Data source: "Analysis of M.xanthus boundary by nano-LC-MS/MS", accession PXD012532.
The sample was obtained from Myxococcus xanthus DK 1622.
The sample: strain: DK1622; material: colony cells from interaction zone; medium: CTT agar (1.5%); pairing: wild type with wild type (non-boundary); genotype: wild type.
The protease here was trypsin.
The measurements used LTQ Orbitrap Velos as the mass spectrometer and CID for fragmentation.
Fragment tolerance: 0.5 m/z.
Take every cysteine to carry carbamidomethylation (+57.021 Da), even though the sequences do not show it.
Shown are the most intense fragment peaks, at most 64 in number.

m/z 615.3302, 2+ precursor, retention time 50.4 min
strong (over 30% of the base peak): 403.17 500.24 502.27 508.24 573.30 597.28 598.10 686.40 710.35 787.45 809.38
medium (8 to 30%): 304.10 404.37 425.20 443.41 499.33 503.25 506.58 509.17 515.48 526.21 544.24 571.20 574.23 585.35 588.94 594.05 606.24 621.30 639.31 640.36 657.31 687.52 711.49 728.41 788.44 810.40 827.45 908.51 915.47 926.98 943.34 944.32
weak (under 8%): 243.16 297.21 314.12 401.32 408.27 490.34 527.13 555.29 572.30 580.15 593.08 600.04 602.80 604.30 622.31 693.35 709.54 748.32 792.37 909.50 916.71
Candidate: EANQTLAVVER
Probability: 0.99
Modifications: none
Chemical formula: C51H88N16O19
Monoisotopic mass: 1228.6412 Da
Mass error: +3.8 ppm
Intensity explained: 58%
Backbone bonds with an ion: 8 of 10
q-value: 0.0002
Observed mass: 1228.646 Da
Residues the ladder does not order: E1-A2, E10-R11
Peak assignments: 297.21 = b3-H2O, 304.10 = y2, 403.17 = y3, 425.20 = b4-H2O, 502.27 = y4, 503.25 = y4 13C, 515.48 = y9++, 526.21 = b5-H2O, 544.24 = b5, 555.29 = y5-H2O, 573.30 = y5, 574.23 = y5 13C, 606.24 = parent-H2O++, 639.31 = b6-H2O, 640.36 = b6-H2O 13C, 657.31 = b6, 686.40 = y6, 687.52 = y6 13C, 710.35 = b7-H2O, 711.49 = b7-H2O 13C, 728.41 = b7, 787.45 = y7, 788.44 = y7 13C, 809.38 = b8-H2O, 827.45 = b8, 908.51 = b9-H2O, 915.47 = y8